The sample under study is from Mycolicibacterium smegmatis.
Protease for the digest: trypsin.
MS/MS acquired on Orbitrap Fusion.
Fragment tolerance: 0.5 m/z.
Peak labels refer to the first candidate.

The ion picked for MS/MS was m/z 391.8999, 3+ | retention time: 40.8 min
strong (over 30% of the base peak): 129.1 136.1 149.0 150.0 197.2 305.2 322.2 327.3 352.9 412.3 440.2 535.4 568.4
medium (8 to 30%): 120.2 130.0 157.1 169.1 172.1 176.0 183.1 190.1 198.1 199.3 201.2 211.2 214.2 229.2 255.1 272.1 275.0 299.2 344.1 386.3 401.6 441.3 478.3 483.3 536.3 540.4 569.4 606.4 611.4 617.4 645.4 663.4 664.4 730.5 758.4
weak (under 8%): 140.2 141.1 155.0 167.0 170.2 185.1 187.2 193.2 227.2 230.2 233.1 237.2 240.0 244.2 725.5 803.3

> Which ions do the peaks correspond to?
322.2	y2
211.2	y3++
478.3	y4
535.4	y5
606.4	y6
663.4	y7
214.2	b2
327.3	b3
440.2	b4
568.4	b6
157.1	y1-H2O
305.2	y2-NH3
197.2	b2-NH3
129.1	a1
299.2	a3
386.3	prec-H2O+++
120.2	imm F
441.3	b4 M+1
536.3	y5 M+1
569.4	b6 M+1
664.4	y7 M+1

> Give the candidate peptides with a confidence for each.
1. RGLIAGAGGVFR: near certain

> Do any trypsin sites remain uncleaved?
1 left uncut: after R1.